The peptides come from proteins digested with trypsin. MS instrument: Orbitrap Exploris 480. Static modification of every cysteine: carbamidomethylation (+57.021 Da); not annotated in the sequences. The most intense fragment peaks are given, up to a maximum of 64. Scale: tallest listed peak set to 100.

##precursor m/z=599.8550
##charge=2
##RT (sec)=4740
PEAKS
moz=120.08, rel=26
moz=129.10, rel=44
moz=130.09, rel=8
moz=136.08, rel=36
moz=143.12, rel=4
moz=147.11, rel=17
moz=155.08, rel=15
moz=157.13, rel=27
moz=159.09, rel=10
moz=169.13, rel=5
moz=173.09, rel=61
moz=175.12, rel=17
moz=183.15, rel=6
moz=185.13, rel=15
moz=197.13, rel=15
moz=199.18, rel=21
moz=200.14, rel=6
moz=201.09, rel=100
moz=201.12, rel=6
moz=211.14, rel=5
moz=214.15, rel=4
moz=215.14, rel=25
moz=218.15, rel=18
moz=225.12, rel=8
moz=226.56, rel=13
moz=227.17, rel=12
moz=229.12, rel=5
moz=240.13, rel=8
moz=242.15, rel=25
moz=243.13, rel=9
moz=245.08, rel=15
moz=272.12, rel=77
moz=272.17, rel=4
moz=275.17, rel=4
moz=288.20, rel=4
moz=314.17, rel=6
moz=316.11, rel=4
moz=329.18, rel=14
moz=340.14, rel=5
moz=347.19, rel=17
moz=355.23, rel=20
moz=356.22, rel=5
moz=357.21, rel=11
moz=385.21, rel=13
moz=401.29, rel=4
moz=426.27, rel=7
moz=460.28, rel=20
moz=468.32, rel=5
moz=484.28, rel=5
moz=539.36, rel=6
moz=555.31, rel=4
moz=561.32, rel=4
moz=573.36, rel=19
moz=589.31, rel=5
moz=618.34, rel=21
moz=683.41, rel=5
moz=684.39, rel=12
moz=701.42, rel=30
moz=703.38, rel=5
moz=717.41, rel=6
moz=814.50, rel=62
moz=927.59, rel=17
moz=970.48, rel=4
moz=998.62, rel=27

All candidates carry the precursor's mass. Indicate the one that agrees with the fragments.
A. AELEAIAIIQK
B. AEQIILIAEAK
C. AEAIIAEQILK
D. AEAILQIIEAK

D, peptide AEAILQIIEAK. Matched b and y fragment ions: 5 for A, 6 for B, 8 for C and 12 for D.

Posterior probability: 99%
Fragment assignments:
129.10 y1-H2O
130.09 y1-NH3
147.11 y1
157.13 int AI-CO
173.09 a2
185.13 int AI
199.18 int IL-CO
200.14 y2-H2O
201.09 b2
214.15 int LQ-CO
218.15 y2
227.17 int IL
242.15 int LQ
272.12 b3
314.17 int EAI
329.18 y3-H2O
347.19 y3
355.23 int ILQ
357.21 a4
385.21 b4
426.27 int AILQ
460.28 y4
468.32 int ILQI
573.36 y5
683.41 y6-H2O
684.39 y6-NH3
701.42 y6
814.50 y7
927.59 y8
998.62 y9